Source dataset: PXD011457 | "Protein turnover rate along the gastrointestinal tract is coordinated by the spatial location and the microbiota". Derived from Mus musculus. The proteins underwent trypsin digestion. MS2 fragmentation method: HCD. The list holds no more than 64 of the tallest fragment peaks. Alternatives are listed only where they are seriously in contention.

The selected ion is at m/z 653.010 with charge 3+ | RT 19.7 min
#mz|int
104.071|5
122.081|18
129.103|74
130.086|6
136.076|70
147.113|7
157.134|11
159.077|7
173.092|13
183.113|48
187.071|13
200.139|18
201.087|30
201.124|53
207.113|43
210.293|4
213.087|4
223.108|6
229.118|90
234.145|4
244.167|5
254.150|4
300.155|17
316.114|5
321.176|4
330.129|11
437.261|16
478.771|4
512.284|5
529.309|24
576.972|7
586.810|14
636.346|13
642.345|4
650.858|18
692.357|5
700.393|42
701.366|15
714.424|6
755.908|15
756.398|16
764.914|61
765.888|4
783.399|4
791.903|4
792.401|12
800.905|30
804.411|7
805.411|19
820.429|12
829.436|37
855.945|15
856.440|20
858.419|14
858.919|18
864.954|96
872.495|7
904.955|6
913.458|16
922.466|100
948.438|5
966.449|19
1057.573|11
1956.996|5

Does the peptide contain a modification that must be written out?
None to report.

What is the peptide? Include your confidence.
LDAEEVSRGQGTGKPREK
Probability: 0.99

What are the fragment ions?
147.113,y1
529.309,y4
714.424,y6
872.495,y8
1057.573,y10
650.858,y12^2
700.393,y13^2
764.914,y14^2
829.436,y15^2
864.954,y16^2
576.972,y16^3
922.466,y17^2
229.118,b2
300.155,b3
129.103,y1-18
130.086,y1-17
512.284,y4-17
642.345,y12-17^2
755.908,y14-18^2
756.398,y14-17^2
820.429,y15-18^2
855.945,y16-18^2
856.440,y16-17^2
913.458,y17-18^2
201.124,a2
159.077,internal GT
173.092,internal AE-28
187.071,internal DA
201.087,internal AE
316.114,internal DAE
330.129,internal AEE